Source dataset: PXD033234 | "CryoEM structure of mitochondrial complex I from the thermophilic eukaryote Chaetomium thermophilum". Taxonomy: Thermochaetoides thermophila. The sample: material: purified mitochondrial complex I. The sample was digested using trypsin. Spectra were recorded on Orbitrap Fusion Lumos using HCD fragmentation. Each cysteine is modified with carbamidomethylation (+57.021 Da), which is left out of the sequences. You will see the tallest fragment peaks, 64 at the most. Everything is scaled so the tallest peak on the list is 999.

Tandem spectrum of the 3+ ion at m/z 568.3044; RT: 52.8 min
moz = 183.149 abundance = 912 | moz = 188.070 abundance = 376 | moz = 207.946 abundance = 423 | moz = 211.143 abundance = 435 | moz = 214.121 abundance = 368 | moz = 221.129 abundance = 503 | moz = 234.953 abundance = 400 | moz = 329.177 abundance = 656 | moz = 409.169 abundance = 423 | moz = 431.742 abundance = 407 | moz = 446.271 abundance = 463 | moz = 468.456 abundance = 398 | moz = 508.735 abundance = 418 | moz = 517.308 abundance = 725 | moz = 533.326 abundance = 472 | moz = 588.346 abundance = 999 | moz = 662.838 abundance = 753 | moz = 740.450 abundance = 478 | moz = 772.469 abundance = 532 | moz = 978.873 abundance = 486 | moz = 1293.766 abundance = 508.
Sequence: IFDDEPLTALAATIGR
Match confidence: 90%
Elemental formula: C76H123N19O25; Calculated mass: 1701.8938 Da; Precursor error: -1.4 ppm; Bond coverage: 4 of 15; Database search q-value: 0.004; Source protein: V-type proton ATPase subunit C (CTHT_0059350, G0SEQ7); Residues: 15-30; Species: Chaetomium thermophilum; Order not fixed by the main ion series: I1-T8, A9-L10, T13-R16
Ions assigned: 446.271 -> y4, 517.308 -> y5 +A, 588.346 -> y6 +A, 772.469 -> y8 +AL, 533.326 -> y11-H2O^2